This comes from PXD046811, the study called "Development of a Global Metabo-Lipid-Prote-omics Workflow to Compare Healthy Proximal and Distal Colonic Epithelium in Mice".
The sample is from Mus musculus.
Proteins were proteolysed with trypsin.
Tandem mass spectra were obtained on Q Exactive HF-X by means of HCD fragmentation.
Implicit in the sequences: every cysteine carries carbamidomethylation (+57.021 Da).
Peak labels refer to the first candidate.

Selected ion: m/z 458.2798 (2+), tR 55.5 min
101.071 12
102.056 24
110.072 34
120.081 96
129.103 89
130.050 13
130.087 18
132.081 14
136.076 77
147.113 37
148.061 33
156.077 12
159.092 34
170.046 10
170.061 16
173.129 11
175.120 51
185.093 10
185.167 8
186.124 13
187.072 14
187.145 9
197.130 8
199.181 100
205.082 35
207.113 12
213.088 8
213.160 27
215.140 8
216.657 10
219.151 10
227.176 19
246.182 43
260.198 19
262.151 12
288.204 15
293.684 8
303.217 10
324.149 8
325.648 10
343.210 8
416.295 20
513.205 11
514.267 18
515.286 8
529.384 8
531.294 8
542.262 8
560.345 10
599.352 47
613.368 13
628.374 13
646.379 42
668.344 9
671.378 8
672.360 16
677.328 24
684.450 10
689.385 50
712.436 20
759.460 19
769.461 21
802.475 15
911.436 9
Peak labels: 147.113 = y1; 560.345 = y5; 689.385 = y6; 802.475 = y7; 227.176 = b2; 613.368 = b5; 712.436 = b6; 769.461 = b7; 129.103 = y1-H2O; 130.087 = y1-NH3; 186.124 = y2-H2O; 671.378 = y6-H2O; 672.360 = y6-NH3; 199.181 = a2; 102.056 = imm(E)
Peptide call: LIEEKVGK
Conf.: 95%
PTMs: none | Precursor mass error: +1.5 ppm | Explained intensity: 32% | Backbone bonds with an ion: 6 of 7 | Observed mass: 914.545 Da | Stretches of unproven order: E4-K5